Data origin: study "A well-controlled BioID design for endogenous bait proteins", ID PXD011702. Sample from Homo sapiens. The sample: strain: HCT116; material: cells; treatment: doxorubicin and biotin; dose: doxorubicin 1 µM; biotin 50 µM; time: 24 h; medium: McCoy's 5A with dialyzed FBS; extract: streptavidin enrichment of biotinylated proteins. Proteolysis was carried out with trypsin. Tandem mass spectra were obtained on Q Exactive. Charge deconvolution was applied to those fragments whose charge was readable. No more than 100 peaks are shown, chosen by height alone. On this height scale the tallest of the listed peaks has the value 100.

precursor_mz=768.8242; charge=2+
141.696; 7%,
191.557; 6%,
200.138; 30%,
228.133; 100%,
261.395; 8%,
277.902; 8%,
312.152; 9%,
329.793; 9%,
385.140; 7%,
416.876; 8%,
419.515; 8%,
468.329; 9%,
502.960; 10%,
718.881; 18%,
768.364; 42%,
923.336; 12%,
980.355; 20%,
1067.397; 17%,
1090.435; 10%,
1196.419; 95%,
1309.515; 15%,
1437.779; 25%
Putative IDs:
#1 INISEGNC[Glutathione]PER	very weak, 35%
Observed mass: 1535.634 Da
Peak assignments:
| m/z | ion |
|---|---|
| 228.133 | b2+ |
| 1196.419 | y8+ |
| 200.138 | a2+ |
| 980.355 | y6+ |
| 1309.515 | y9+ |
| 923.336 | y5+ |